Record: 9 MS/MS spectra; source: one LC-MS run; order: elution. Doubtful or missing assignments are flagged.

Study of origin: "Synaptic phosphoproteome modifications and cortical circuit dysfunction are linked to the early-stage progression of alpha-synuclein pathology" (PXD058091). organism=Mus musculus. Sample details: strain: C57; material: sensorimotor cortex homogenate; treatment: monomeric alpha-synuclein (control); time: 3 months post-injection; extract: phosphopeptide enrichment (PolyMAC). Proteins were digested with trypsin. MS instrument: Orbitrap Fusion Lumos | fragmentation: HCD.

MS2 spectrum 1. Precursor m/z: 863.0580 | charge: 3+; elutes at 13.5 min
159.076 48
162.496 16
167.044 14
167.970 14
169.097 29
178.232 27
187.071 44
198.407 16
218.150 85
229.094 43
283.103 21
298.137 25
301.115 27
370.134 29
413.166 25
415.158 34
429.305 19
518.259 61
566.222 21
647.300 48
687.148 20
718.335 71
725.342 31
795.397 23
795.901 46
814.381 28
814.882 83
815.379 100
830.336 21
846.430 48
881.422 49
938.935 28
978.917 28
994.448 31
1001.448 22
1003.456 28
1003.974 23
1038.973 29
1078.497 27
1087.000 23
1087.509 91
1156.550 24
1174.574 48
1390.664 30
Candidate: DANNPAENGDAKTDQ[Deamidated]AQKAEGAGDAK
ID confidence: about even, 60%
Close rivals: DANNPAENGDAKTDQAQ[Deamidated]KAEGAGDAK - less likely, 25%
Protein match: Non-histone chromosomal protein HMG-17 (Hmgn2, P09602)
Peak assignments (top candidate):
ion	m/z
y2	218.150
y8	718.335
y6	518.259
y18(2+)	881.422
a2	159.076
y9	846.430
y7	647.300
y12	1174.574
b2	187.071
internal NN	229.094
b4	415.158
y20-NH3(2+)	994.448
y14	1390.664
internal PA	169.097
y22-NH3(2+)	1078.497
b3	301.115
y12-H2O	1156.550
y22(2+)	1087.000
y16(2+)	795.397
b6-NH3	566.222
b3-H2O	283.103

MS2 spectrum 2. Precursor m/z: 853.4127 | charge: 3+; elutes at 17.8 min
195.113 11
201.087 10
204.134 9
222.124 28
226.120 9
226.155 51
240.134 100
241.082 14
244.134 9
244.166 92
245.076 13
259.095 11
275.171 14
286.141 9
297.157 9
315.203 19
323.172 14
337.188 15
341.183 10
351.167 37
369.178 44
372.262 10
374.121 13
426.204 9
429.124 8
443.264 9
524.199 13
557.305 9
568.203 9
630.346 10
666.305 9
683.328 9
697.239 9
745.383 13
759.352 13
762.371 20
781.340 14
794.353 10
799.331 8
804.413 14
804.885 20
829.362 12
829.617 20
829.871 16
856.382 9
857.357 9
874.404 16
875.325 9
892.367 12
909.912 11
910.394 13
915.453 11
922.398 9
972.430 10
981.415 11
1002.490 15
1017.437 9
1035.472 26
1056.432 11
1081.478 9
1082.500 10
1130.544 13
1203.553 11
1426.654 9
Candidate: [Formyl]-SEGHEEKPLPPAQSQTQEGGPAAGK
ID confidence: less likely, 25%
Peak assignments:
ion	m/z
b9	1035.472
y16(2+)	762.371
y3	275.171
y12	1130.544
b2	245.076
y10	915.453
y7	557.305
b8	922.398
y5	443.264
y2	204.134
b6	697.239
b5	568.203

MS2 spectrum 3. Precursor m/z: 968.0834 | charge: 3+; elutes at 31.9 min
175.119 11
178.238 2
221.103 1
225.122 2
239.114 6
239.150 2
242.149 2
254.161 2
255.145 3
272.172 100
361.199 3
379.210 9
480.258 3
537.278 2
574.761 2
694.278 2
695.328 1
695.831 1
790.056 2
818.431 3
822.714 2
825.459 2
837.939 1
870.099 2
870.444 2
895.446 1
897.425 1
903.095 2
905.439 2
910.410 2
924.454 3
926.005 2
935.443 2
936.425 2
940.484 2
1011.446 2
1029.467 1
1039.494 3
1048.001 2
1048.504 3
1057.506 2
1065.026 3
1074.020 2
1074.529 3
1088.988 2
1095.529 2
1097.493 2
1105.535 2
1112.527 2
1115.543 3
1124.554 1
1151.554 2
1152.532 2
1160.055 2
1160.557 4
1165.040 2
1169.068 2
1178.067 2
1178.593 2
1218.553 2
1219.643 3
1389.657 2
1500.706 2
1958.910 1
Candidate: LQHTGPADDGATRS[Phospho]PS[Phospho]IDS[Phospho]IQKDPR
ID confidence: less likely, 35%
Peak assignments:
ion	m/z
y2	272.172
y1	175.119
b3	379.210
internal HT	239.114
b4	480.258
y2-NH3	255.145
b3-H2O	361.199
y2-H2O	254.161
b14-H3PO4	1389.657
y7-H3PO4	825.459
b2	242.149
b2-NH3	225.122
b5	537.278
y8-H3PO4	940.484
y9	1151.554
b14-H3PO4(2+) 13C	695.831
internal HT-H2O	221.103
b14-H3PO4(2+)	695.328

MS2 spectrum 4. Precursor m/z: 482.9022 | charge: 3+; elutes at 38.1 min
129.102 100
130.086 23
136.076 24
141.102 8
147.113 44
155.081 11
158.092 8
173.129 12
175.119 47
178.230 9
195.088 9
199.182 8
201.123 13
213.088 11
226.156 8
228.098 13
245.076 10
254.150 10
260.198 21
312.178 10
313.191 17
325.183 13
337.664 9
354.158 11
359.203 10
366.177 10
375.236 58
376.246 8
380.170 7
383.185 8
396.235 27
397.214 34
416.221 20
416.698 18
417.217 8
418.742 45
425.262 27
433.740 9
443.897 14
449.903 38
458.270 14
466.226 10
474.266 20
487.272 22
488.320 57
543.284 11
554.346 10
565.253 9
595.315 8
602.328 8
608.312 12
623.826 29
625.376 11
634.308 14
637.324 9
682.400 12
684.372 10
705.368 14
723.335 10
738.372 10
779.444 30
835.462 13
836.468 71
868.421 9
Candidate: TGS[Phospho]FHGPGHLSLR via the M+1 peak
ID confidence: highly likely, 90%
Mods: phosphorylation on S3 | Protein match: Rho GTPase-activating protein 7 (Dlc1, Q9R0Z9) | Stretches of unproven order: T1-F4, S11-L12
Peak assignments:
ion	m/z
y8	836.468
y3	375.236
y4	488.320
y1	175.119
y8(2+)	418.742
p-H3PO4(3+)	449.903
y7	779.444
y12-H3PO4(2+)	623.826
y9(2+)	487.272
y5(2+)	313.191
b3-H3PO4	228.098
y6	682.400
y5	625.376
p(2+)	723.335
y1-NH3	158.092
y11-H3PO4(2+)	595.315

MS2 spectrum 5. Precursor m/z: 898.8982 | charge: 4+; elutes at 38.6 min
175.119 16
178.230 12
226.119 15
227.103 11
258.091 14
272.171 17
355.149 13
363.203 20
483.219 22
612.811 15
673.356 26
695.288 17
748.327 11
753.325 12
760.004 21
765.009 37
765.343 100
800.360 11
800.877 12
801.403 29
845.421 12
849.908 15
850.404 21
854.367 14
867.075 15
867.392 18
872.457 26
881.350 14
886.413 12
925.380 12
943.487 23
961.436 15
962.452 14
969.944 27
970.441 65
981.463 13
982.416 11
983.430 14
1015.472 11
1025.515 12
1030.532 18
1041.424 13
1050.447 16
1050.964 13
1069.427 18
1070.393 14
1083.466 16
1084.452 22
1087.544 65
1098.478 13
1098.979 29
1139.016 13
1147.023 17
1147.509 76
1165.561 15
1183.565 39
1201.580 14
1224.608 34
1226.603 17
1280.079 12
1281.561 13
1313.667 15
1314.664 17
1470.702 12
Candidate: GTPSGT[Phospho]PATSPPPAPPC[Carbamidomethyl]PQ[Deamidated]DDC[Carbamidomethyl]VHGSAAQASATAPR
ID confidence: less likely, 30%
Close rivals: GTPSGTPATS[Phospho]PPPAPPC[Carbamidomethyl]PQDDC[Carbamidomethyl]VHGSAAQASATAPR via the M+1 peak - less likely, 20%; GTPSGT[Phospho]PATSPPPAPPC[Carbamidomethyl]PQDDC[Carbamidomethyl]VHGSAAQASATAPR via the M+1 peak - less likely, 15%; GT[Phospho]PSGTPATSPPPAPPC[Carbamidomethyl]PQDDC[Carbamidomethyl]VHGSAAQASATAPR via the M+1 peak - less likely, 15%
Peak assignments (top candidate):
ion	m/z
y22(3+)	765.343
y22(2+)	1147.509
y19(2+)	970.441
y12	1087.544
y13	1224.608
y21(2+)	1098.979
y7	673.356
y9	872.457
y10	943.487
b6-H3PO4	483.219
internal PPPA	363.203
y11	1030.532
y2	272.171
y20(2+)	1050.447
y1	175.119
y19-H2O(2+)	961.436
y13(2+)	612.811
internal PC[Carbamidomethyl]	258.091
b14-H3PO4	1201.580
y20-H2O(2+)	1041.424
b14-H2O	1281.561
y25(2+)	1280.079
internal PQ[Deamidated]	227.103

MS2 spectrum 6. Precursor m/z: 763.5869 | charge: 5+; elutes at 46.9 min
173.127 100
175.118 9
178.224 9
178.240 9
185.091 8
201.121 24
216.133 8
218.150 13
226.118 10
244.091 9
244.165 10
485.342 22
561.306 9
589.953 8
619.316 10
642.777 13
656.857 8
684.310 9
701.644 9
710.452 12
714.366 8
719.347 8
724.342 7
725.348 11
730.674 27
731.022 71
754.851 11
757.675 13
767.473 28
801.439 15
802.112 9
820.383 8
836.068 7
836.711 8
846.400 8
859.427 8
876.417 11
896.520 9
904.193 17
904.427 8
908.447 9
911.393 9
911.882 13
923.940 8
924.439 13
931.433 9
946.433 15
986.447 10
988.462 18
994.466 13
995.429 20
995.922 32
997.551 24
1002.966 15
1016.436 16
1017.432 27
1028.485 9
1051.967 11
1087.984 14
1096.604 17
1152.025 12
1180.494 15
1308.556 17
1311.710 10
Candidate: SLDGAAAAESTDRS[Phospho]PRPTSAPAIAQSQVTEGPGAPIKK via the M+1 peak
ID confidence: less likely, 25%
Close rivals: SLDGAAAAESTDRSPRPTS[Phospho]APAIAQSQVTEGPGAPIKK via the M+1 peak - less likely, 10%; SLDGAAAAES[Phospho]TDRSPRPTSAPAIAQSQVTEGPGAPIKK via the M+1 peak - less likely, 10%
Peak assignments (top candidate):
ion	m/z
a2	173.127
y8	767.473
b22(3+)	730.674
b2	201.121
y10	997.551
y4	485.342
b23(2+)	1152.025
y7	710.452
y13	1311.710
internal PGA	226.118
internal DGA	244.091
y9	896.520

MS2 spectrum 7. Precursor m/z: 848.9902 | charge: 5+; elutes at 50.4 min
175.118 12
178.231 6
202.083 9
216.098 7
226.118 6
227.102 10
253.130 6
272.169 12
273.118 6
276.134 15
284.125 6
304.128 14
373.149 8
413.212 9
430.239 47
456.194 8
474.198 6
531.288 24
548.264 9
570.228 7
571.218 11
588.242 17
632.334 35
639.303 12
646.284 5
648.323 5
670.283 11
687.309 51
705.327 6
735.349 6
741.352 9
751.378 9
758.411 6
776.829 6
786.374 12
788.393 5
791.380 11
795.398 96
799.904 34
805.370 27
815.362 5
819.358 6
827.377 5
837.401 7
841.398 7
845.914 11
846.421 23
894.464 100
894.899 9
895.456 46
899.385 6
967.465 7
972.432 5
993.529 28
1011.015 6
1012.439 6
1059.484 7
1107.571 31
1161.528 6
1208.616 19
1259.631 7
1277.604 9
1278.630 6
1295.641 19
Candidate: QRPHESPC[Carbamidomethyl]TLAC[Carbamidomethyl]DTSGPEVSQIPC[Carbamidomethyl]RPQPQS[Phospho]PLGSQEK via the M+2 peak
ID confidence: about even, 55%
Peak assignments:
ion	m/z
y15-H3PO4(2+) 13C	846.421
b11(2+)	639.303
y15-H3PO4(2+)	845.914
b11	1277.604
y5	548.264
y15(2+)	894.899
b18(2+)	1012.439
y7	758.411
b6	735.349
b13(2+)	776.829
b16(2+)	899.385
b5	648.323

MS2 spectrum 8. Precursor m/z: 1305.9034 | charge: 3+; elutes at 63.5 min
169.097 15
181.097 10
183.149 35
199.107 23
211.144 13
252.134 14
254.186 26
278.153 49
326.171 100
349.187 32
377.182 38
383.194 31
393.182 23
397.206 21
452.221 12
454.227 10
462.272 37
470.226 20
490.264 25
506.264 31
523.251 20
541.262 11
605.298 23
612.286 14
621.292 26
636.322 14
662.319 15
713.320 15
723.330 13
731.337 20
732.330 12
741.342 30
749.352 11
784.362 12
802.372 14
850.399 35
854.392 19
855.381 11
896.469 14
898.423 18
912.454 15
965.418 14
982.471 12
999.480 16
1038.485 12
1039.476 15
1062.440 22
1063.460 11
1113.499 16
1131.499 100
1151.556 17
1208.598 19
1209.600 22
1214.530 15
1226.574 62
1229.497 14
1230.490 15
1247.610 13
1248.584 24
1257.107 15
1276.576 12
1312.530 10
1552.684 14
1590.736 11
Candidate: EPAPLN[Deamidated]GSAAELPAT[Phospho]KEENQTGPTTTPS[Phospho]DTQDLDMK
ID confidence: more likely than not, 80%
Close rivals: EPAPLNGSAAELPATKEENQTGPTTT[Phospho]PS[Phospho]DTQDLDMK via the M+1 peak - less likely, 5%
Protein match: Paralemmin-1 (Palm, Q9Z0P4)
Peak assignments (top candidate):
ion	m/z
y10-H3PO4	1131.499
internal PLN[Deamidated]	326.171
y2	278.153
b4-H2O	377.182
y7	850.399
internal PLN[Deamidated]G	383.194
y4	506.264
y5	621.292
b5-H2O	490.264
y3	393.182
a2	199.107
b6-H2O	605.298
internal APLN[Deamidated]	397.206
y6-H2O	731.337
internal PLN[Deamidated]GS	470.226
b12	1151.556
b7-H2O	662.319
y10 13C	1230.490
y10	1229.497
y8	965.418
b11	1038.485
y6-NH3	732.330
y6	749.352
internal PLN[Deamidated]GSA	541.262
y11-H2O	1312.530

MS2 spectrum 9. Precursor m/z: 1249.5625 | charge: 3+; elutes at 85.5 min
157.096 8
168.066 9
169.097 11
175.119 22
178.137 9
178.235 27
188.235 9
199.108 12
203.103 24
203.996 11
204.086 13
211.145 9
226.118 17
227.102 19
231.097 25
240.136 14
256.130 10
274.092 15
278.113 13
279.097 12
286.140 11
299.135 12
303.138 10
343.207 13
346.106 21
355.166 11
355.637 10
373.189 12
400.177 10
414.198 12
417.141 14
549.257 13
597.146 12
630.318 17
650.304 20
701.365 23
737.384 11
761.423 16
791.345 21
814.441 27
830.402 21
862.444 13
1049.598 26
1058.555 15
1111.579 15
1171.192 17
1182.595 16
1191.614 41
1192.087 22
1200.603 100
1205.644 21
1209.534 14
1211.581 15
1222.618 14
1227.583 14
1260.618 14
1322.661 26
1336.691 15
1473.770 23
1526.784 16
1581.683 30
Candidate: GFPELALGTQDAGSEGAADDVAPSS[Phospho]PNPALEAPTQER via the M+1 peak
ID confidence: about even, 40%
Close rivals: GFPELALGTQDAGSEGAADDVAPS[Phospho]SPNPALEAPTQER via the M+1 peak - less likely, 10%
Peak assignments (top candidate):
ion	m/z
b12	1200.603
y12	1322.661
y6	701.365
y1	175.119
y7	830.402
y5	630.318
b12-H2O	1182.595
y10	1111.579
internal DVA	286.140
internal APS	256.130